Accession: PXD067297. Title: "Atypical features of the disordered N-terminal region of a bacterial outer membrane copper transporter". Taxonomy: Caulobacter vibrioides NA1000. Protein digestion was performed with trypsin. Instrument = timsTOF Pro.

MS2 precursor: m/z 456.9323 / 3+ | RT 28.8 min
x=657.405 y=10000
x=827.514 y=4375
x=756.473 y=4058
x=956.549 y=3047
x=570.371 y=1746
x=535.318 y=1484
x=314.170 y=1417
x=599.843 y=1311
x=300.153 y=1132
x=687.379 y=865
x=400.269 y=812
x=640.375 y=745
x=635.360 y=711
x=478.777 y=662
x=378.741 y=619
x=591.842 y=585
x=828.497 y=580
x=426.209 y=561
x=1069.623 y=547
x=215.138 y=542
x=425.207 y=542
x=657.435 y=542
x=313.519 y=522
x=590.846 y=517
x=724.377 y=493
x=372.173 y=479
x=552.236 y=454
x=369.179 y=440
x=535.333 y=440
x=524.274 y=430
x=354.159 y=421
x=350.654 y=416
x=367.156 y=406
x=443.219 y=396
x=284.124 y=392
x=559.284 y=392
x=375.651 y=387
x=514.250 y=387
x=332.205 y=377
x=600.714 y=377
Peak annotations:
b3	300.153
internal AEL	314.170
internal ELE	372.173
y7++	378.741
y3	400.269
y9++	478.777
b5-H2O	524.274
y10++	535.318
y5	570.371
y11-H2O++	590.846
y11++	599.843
y12++	635.360
y6-NH3	640.375
y6	657.405
y7	756.473
y8	827.514
y9	956.549
y10	1069.623
Top candidate: VAELEAVSGIKPR
Confidence in the match: near certain
Could also be: none found
Modified residues: none
Elemental formula: C60H105N17O19
Calculated mass: 1367.7773 Da
Matched intensity: 76%
Bond coverage: 9 of 12
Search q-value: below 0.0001
From protein: GTPase Obg/CgtA (cgtA, B8GYI7)
Protein positions: 294-306
Taxon: Caulobacter vibrioides
Measured neutral mass: 1367.775 Da
Stretches of unproven order: G9-I10, K11-R13